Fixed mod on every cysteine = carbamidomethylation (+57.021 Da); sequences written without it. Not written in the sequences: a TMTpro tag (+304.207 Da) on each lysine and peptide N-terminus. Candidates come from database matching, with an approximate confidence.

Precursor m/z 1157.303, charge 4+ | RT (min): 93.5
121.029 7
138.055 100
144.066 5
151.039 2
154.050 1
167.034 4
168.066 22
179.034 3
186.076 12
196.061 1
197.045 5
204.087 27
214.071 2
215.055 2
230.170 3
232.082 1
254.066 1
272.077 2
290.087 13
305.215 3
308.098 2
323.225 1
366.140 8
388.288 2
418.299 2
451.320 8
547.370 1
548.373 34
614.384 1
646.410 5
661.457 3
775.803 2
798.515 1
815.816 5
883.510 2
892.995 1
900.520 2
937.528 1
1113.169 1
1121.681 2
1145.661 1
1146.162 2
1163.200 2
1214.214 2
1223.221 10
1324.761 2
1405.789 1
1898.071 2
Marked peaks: y1 (451.320); y2 (548.373); y3 (661.457); y4 (798.515); b1 (418.299); b3 (646.410); oxonium HexNAc fragment (138.055); oxonium HexNAc fragment (144.066); oxonium HexNAc-2H2O (168.066); oxonium HexNAc-H2O (186.076); oxonium HexNAc (204.087); oxonium HexHexNAc (366.140); Y1(3+) (815.816); Y2(3+) (883.510); Y3(3+) (937.528); Y0(2+) (1121.681); Y1(2+) (1223.221); Y2(2+) (1324.761); Y3(2+) (1405.789); intact tag (305.215)
Suggested sequence: LLDLSRNNLTHLPK carrying about 2384 Da of N-glycan of unsettled composition
How sure: 0.90

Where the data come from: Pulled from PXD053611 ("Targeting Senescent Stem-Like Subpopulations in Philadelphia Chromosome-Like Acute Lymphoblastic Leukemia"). Sample: Mus musculus. The study looks for mechanisms of therapeutic escape in CRLF2-rearranged Ph-like acute lymphoblastic leukemia patient-derived xenografts treated in vivo with the JAK inhibitor ruxolitinib. Leukemia cells harvested at five treatment timepoints from two xenograft models were combined in one TMT16 phosphoproteomics pool. The pool was fractionated, and each run is one fraction. The sample: run type: fraction series; material: leukemia cells from xenograft; health: CRLF2-rearranged Ph-like B-cell acute lymphoblastic leukemia; treatment: ruxolitinib in vivo; extract: TiO2 phosphopeptide enrichment; mixed channels: ruxolitinib 0, 3, 7, 28, 56 days in two xenograft models; fraction: 7. The digest was prepared with trypsin. The mass spectrometer used was Q Exactive HF, with HCD as the fragmentation method.